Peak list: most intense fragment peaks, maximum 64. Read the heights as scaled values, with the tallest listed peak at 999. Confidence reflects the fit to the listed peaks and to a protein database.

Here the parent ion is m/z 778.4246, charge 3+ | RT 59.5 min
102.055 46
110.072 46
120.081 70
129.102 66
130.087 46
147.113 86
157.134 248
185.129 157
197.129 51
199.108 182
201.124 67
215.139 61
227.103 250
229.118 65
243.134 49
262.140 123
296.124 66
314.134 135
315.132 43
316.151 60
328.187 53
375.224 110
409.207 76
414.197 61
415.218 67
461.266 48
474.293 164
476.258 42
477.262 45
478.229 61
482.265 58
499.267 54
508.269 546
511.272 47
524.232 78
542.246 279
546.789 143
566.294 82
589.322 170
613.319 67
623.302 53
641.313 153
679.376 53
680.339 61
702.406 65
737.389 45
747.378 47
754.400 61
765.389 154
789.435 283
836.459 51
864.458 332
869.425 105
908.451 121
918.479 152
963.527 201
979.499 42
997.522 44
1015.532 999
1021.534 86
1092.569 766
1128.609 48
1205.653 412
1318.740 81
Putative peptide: ALNDITHVVELLPESIDVLDK, 0.99
Formula: C104H173N25O35
Mass error: -0.3 ppm
Explained intensity: 85%
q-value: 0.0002
Protein: V-type proton ATPase subunit H (VMA13, P41807)
Protein positions: 423-443
Organism: Saccharomyces cerevisiae
Neutral mass: 2332.252 Da
Interpreted peaks: 102.055 (Imm-E), 110.072 (Imm-H), 129.102 (y1-H2O), 130.087 (y1-NH3), 147.113 (y1), 157.134 (a2), 185.129 (b2), 197.129 (internal-IT-H2O), 199.108 (internal-PE-CO), 201.124 (internal-SI), 215.139 (internal-IT), 227.103 (internal-PE), 229.118 (internal-DI), 243.134 (internal-EL), 262.140 (y2), 296.124 (internal-PES-H2O), 314.134 (internal-PES), 316.151 (internal-SID), 328.187 (internal-VVE), 375.224 (y3), 414.197 (b4), 415.218 (internal-SIDV), 474.293 (y4), 482.265 (b9^2+), 499.267 (y9-H2O^2+), 508.269 (y9^2+), 542.246 (internal-PESID), 546.789 (b10^2+), 589.322 (y5), 641.313 (internal-PESIDV), 702.406 (y6), 747.378 (b7-H2O), 765.389 (b7), 789.435 (y7), 836.459 (a8), 864.458 (b8), 918.479 (y8), 963.527 (b9), 997.522 (y9-H2O), 1015.532 (y9), 1092.569 (b10), 1128.609 (y10), 1205.653 (b11), 1318.740 (b12)

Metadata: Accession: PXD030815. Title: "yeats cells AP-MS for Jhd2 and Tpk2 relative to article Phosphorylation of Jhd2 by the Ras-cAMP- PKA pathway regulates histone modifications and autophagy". organism=Saccharomyces cerevisiae. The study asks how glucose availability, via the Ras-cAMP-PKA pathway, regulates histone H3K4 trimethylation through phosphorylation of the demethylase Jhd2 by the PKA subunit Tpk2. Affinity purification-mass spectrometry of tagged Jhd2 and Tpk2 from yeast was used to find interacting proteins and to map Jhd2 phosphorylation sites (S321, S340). Proteolysis: trypsin. The spectra come from Q Exactive HF, and fragmentation was by HCD.